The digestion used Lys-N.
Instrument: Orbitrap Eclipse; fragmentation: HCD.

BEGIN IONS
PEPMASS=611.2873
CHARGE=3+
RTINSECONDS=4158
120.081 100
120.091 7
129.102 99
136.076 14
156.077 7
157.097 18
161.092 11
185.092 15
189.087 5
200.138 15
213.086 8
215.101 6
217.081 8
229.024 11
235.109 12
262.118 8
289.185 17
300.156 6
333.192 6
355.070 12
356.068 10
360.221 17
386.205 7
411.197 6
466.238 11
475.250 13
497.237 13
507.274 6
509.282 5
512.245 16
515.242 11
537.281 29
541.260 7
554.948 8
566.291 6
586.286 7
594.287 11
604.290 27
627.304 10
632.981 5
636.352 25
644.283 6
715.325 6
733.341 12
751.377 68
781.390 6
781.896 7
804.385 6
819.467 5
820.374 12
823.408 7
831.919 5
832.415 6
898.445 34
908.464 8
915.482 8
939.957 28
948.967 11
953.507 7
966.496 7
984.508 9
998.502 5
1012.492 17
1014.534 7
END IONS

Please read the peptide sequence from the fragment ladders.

Given a precursor m/z of 611.2873 and a charge of 3+, the neutral mass equals 1830.840 Da.

Reading from the C-terminal end, the y series starts at water plus a proton (19.018):
y2 161.092: +142.074 = a mass that would fit A + A
y3 289.185: +128.093 = K
y4 360.221: +71.036 = A
y5 475.250: +115.029 = D
y6 604.290: +129.040 = E
y7 733.341: +129.051 = E
y8 820.374: +87.033 = S
What remains between the final y ion and the whole peptide (MH+)? 1011.47 = a gap, not read here

We read the b series from the N-terminus, starting from a proton (1.007):
b? 333.192: +332.185 = a gap, not read here
b? 537.281: +204.089 = a mass that would fit F + G
b? 636.352: +99.071 = V
b? 751.377: +115.025 = D
b? 898.445: +147.068 = F
b? 1012.492: +114.047 = N

Result: <332.185><204.089>VDFNSEEDAK<142.074>, incomplete where a mass is shown.

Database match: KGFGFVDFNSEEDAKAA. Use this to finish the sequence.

332.185 Da is KGF, whose residues add up to 332.185.
204.089 Da is GF, whose residues add up to 204.090.
142.074 Da is AA, whose residues add up to 142.074.
Total: 1830.842 Da calculated, 1830.840 Da from the precursor.

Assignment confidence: firm, 99%
Fragment ions: Imm-F = 120.081 | y2 = 161.092 | internal SE-28 = 189.087 | internal AK = 200.138 | internal VD = 215.101 | internal SE = 217.081 | internal FN = 262.118 | y3 = 289.185 | b3 = 333.192 | y4 = 360.221 | internal DAKA = 386.205 | y5 = 475.250 | b5 = 537.281 | b10-18^2 = 541.260 | y6-18 = 586.286 | y6 = 604.290 | b6 = 636.352 | y7-18 = 715.325 | y7 = 733.341 | b7 = 751.377 | y8 = 820.374 | b8 = 898.445 | b9 = 1012.492